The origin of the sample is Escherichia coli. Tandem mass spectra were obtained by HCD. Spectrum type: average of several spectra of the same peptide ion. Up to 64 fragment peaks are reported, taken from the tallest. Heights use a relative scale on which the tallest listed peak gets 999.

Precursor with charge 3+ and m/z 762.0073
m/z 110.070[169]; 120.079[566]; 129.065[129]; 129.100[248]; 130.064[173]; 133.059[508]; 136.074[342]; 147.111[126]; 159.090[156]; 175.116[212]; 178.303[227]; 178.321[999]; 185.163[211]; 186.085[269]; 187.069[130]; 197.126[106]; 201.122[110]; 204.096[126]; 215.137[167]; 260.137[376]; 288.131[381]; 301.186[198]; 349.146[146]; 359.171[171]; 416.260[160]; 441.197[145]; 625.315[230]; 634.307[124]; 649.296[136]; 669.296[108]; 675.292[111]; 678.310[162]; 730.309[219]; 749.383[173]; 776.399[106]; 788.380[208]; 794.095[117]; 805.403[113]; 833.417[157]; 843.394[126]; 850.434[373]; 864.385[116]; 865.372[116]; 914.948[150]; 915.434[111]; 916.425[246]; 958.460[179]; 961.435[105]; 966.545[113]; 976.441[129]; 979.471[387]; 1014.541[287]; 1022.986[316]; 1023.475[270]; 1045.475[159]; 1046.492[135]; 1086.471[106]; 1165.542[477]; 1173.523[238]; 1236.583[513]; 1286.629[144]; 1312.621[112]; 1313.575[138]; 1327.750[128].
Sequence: LPLGDEYQEQLESNFADMAN
Conf.: 90%
Modified residues: none
Intensity explained: 26%
Bond coverage: 8 of 19
Residues whose order the peaks leave open: L1-E6, E12-M18
Annotated peaks: imm. F at 120.079, y1+ at 133.059, imm. Y at 136.074, y2-H2O+ at 186.085, b8+ at 916.425, b10+ at 1173.523, b6+ at 625.315, b7+ at 788.380, b9+ at 1045.475, internal SNF at 349.146, b11+ at 1286.629, b9+ iso1 at 1046.492, y2-NH3+ at 187.069, y2+ at 204.096, internal PLGDEY at 675.292